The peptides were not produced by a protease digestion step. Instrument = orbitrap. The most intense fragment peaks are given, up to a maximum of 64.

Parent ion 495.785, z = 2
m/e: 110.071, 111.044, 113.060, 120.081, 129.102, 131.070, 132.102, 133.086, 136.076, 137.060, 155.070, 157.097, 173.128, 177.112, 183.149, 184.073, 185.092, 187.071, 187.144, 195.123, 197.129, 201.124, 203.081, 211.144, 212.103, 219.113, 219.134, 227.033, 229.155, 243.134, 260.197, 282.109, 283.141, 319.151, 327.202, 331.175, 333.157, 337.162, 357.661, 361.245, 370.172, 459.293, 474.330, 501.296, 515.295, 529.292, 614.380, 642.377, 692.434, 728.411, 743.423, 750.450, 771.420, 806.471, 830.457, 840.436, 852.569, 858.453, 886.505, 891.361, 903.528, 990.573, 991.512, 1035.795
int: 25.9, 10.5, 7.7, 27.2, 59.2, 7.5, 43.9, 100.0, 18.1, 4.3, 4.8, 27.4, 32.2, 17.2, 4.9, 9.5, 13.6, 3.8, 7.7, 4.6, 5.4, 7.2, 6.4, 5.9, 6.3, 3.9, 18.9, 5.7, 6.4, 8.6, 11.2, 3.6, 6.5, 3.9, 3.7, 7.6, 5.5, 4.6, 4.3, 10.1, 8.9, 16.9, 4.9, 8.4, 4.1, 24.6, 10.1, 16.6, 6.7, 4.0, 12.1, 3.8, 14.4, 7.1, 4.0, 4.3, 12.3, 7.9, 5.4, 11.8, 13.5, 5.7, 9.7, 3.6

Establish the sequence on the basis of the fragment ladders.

From precursor m/z 495.785 and charge 2+, the neutral mass comes to 989.555 Da.

For the y series, read from the C-terminus and start from water plus a proton (19.018):
y1 132.102: +113.084 = L/I
y2 260.197: +128.095 = K
y3 361.245: +101.048 = T
y4 474.330: +113.085 = L/I
y6 692.434: +218.104 = perhaps A + F (order unknown)
y7 806.471: +114.037 = N
y8 903.528: +97.057 = P
From the final y ion to the whole peptide (MH+): 87.03 = S

b series | from N-terminus | start H+ (1.007):
b2 185.092: +184.085 = perhaps P + S (order unknown)
b4 370.172: +185.080 = perhaps A + N, or G + Q (order unknown)

Between the cleavages of b 370.172 and y 692.434, by the precursor mass: 71.04 = A
Between the cleavages of b 370.172 and y 474.330, by the precursor mass: 147.07 = F

The peptide SPNAFLTKL is the match, with a theoretical mass of 989.555 Da. The mass differences alone cannot distinguish L from I.

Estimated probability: 99%
Interpreted peaks:
120.081: F immonium
132.102: y1
157.097: a2
185.092: b2
229.155: y4-NH3++
260.197: y2
282.109: b3-NH3
283.141: PNA internal
333.157: NAF internal
361.245: y3
370.172: b4
474.330: y4
692.434: y6
806.471: y7
886.505: y8-NH3
903.528: y8